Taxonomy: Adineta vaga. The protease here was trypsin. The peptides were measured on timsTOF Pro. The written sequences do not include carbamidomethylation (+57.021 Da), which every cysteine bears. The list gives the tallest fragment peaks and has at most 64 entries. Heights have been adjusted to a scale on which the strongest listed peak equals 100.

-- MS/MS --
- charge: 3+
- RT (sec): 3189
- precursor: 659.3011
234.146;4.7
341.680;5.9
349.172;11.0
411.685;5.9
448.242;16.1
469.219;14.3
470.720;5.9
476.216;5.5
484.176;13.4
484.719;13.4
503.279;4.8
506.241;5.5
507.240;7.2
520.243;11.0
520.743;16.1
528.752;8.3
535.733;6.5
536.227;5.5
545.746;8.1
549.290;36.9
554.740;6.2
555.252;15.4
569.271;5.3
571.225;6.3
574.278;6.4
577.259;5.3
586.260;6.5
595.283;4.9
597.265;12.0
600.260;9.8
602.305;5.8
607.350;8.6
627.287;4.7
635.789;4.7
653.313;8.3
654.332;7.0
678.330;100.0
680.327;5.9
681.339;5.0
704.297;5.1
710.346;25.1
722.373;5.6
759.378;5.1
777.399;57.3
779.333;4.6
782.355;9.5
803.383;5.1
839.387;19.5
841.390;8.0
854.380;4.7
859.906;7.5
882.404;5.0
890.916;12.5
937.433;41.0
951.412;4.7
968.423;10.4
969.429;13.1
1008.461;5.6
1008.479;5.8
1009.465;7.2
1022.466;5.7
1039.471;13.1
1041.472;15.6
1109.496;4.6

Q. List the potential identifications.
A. WCHLLEEACIDTVDSK, confident

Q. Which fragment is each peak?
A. [(777.399, "y7"), (937.433, "y8"), (549.290, "y5"), (710.346, "b5"), (839.387, "b6"), (448.242, "y4"), (469.219, "y8++"), (484.176, "b3"), (484.719, "b7++"), (1039.471, "b8"), (597.265, "b4"), (520.243, "b8++"), (349.172, "y3"), (968.423, "b7"), (600.260, "b9++"), (1008.461, "y9"), (569.271, "a4"), (234.146, "y2")]

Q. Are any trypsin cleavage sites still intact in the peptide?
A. No missed cleavages.

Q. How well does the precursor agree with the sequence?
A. Taking 659.3011 as the calculated m/z, the error equals 0.0 ppm.

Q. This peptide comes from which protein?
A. Isocitrate dehydrogenase [NADP] (OKA104_LOCUS21795, A0A815IEE1, Adineta steineri), residues 401 to 416; number of other genes with the same peptide: 3.